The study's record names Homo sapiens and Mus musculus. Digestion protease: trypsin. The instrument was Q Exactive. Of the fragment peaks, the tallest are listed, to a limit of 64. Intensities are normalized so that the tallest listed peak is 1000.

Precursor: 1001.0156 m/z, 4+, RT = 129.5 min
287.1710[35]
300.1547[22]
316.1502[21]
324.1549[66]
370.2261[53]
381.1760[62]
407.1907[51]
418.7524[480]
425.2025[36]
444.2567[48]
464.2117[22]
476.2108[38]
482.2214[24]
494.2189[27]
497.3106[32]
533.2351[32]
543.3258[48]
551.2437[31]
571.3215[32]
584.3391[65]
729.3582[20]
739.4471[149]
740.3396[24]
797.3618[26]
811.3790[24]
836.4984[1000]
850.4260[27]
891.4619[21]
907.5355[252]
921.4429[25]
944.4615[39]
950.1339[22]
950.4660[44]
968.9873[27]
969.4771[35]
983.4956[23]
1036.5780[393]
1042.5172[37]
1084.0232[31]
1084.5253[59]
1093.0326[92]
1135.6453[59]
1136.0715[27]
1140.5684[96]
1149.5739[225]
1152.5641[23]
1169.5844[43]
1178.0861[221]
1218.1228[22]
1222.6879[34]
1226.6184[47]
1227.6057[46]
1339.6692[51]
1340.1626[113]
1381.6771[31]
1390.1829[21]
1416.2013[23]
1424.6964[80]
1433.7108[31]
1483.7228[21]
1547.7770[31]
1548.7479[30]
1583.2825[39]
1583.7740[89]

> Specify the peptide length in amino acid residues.
Length: 37 residues.

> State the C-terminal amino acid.
R (arginine).

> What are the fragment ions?
444.2567	y4
543.3258	y5
739.4471	y7
370.2261	y7(2+)
836.4984	y8
418.7524	y8(2+)
907.5355	y9
1036.5780	y10
1135.6453	y11
1222.6879	y12
287.1710	b3
497.3106	b5
584.3391	b6
968.9873	b17(2+)
1042.5172	b18(2+)
1093.0326	b19(2+)
1149.5739	b20(2+)
1178.0861	b21(2+)
1226.6184	b22(2+)
850.4260	b23(3+)
1339.6692	b24(2+)
1390.1829	b25(2+)
1433.7108	b26(2+)
1547.7770	b28(2+)
1583.2825	b29(2+)
1084.0232	b19-H2O(2+)
1084.5253	b19-NH3(2+)
1140.5684	b20-H2O(2+)
1169.5844	b21-NH3(2+)
1381.6771	b25-NH3(2+)
1424.6964	b26-H2O(2+)
300.1547	internal VEA
316.1502	internal SVE
324.1549	internal PPE
381.1760	internal GPPE
425.2025	internal PPET
533.2351	internal QFEQ
1340.1626	b24(2+) M+1
1583.7740	b29(2+) M+1

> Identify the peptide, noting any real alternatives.
TGKPLSPEEQFEQQTVHFTIGPPETSVEAPPVVTAPR
Chance of being right: 99%
Next best: none

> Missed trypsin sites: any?
Count: 0.

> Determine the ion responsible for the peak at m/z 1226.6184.
It is b22(2+) at m/z 1226.6184: the first 22 residues (TGKPLSPEEQFEQQTVHFTIGP), charge 2+.

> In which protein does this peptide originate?
Synaptojanin-2 (SYNJ2, O15056, Homo sapiens), residues 1246 to 1282.